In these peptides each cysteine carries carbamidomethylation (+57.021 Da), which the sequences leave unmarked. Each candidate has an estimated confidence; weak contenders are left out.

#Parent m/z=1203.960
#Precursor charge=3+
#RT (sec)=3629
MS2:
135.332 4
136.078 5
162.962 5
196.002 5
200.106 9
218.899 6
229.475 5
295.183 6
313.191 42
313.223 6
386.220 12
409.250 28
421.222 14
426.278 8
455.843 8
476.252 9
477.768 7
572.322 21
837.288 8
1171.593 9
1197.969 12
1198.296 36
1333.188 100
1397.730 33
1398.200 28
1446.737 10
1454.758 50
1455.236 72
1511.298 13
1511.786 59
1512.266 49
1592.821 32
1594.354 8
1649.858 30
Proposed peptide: QALLYLNEPVQVEQDTDVSGEITLLPSRDNPR
Confidence: about even
Other possibilities: none found
Explained peaks: 386.220 (y3); 421.222 (y7(2+)); 477.768 (y8(2+)); 1333.188 (y24(2+)); 1397.730 (y25(2+)); 1454.758 (y26(2+)); 1511.298 (y27(2+)); 1592.821 (y28(2+)); 200.106 (b2); 313.191 (b3); 426.278 (b4); 295.183 (b3-H2O); 409.250 (b4-NH3); 572.322 (b5-NH3); 1197.969 (precursor-H2O(3+)); 1198.296 (precursor-NH3(3+)); 136.078 (imm Y)

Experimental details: Material from Homo sapiens was analysed. Proteolysis: trypsin. These are HCD spectra.